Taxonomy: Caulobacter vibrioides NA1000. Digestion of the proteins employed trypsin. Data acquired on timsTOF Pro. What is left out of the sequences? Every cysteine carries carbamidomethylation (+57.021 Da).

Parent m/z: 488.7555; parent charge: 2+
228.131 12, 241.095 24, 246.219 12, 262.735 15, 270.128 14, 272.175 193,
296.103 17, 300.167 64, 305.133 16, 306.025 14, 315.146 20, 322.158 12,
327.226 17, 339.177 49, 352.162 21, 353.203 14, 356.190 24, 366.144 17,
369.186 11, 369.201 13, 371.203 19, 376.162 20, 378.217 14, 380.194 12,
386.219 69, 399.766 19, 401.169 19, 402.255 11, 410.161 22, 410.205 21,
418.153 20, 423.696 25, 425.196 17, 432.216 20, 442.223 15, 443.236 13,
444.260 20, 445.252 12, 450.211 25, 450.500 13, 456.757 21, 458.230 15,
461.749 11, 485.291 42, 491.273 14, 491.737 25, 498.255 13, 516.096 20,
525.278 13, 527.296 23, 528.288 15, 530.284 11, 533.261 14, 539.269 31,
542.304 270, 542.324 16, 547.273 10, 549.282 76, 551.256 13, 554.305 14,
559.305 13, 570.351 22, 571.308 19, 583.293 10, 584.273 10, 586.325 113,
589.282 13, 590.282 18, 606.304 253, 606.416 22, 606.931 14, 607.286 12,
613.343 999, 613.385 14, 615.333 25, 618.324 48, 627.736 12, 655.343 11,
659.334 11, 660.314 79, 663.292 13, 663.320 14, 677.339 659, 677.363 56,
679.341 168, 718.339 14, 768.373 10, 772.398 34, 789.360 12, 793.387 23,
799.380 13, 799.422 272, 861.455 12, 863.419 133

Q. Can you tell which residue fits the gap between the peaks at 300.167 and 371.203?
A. Gap of 71.036 observed, consistent with residue mass 71.037 for alanine (A).

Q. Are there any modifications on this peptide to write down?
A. Yes, specifically oxidation on M7.

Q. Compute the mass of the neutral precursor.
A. A neutral mass of 975.496 Da follows from (m/z − 1.00728) × 2.

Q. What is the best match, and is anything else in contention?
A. IWAGVQM(ox)R
Estimated confidence: near certain, 99%

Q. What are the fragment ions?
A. 613.343 is y6-CH4SO+, 677.339 is y6+, 799.422 is y7-CH4SO+, 542.304 is y5-CH4SO+, 606.304 is y5+, 272.175 is a2+, 863.419 is y7+, 660.314 is y6-NH3+, 549.282 is y4+, 300.167 is b2+, 339.177 is y6++, 423.696 is y7-NH3++, 450.211 is y3+, 527.296 is b5+, 456.757 is parent-CH4SO++, 315.146 is internal WAG, 432.216 is y7++, 371.203 is b3+, 305.133 is y2-NH3+, 353.203 is b3-H2O+, 589.282 is y5-NH3+, 322.158 is y2+

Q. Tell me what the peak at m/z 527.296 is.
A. You are looking at b5+ at m/z 527.296, which corresponds to the first 5 residues (IWAGV), charge 1+.

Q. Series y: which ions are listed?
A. y2, y3, y4, y5, y6 and y7.

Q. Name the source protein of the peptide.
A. NADH-quinone oxidoreductase subunit H (nuoH, Q9A6Y1), residues 41 to 48.

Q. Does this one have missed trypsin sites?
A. There are none.